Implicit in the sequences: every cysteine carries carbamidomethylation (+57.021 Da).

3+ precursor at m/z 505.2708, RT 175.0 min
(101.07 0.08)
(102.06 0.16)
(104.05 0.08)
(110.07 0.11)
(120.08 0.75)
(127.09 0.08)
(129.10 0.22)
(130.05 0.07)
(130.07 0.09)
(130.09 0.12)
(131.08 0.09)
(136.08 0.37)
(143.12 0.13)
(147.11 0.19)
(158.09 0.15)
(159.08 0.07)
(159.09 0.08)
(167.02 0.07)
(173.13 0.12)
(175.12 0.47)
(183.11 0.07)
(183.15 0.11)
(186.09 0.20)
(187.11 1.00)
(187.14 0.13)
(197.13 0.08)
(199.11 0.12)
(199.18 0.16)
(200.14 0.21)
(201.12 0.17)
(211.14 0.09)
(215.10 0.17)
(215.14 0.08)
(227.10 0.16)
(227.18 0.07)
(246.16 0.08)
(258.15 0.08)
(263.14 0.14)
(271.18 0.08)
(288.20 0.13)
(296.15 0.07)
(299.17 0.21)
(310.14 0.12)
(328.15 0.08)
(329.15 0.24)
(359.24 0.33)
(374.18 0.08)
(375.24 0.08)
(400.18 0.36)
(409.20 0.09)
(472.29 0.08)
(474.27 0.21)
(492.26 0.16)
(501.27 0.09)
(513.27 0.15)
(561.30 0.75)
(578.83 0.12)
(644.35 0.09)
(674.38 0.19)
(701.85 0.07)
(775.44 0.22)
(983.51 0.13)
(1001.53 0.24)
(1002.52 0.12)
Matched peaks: Imm-E 102.06 | y1-NH3 158.09 | LS-CO internal 173.13 | y1 175.12 | LS-H2O internal 183.11 | LP-CO internal 183.15 | NA internal 186.09 | a2 187.11 | TL-CO internal 187.14 | TL-H2O internal 197.13 | PE-CO internal 199.11 | LS internal 201.12 | LP internal 211.14 | b2 215.10 | TL internal 215.14 | PE internal 227.10 | y2-NH3 271.18 | y2 288.20 | NAL internal 299.17 | PET-H2O internal 310.14 | PET internal 328.15 | b3 329.15 | y3 359.24 | b4 400.18 | y4 474.27 | y9-H2O(2+) 492.26 | y9(2+) 501.27 | b5 513.27 | y5 561.30 | y6 674.38 | y7 775.44 | y9 1001.53
Call: DVNALPETLSDALR
Conf.: almost certain
Modified residues: none; Theoretical neutral mass: 1512.7784 Da; Error: +8.0 ppm; Share of listed intensity explained: 61%; Backbone bonds with an ion: 11 of 13; From protein: Midasin (MDN1, Q9NU22); Position in protein: 5571-5584; Taxon: Homo sapiens; Measured neutral mass: 1512.791 Da

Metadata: Taxonomy: Homo sapiens. Sample conditions: material: colorectal tissue, microdissected cells (FFPE); clinical group: cancer. The proteins were cleaved with trypsin. Ions fragmented via HCD.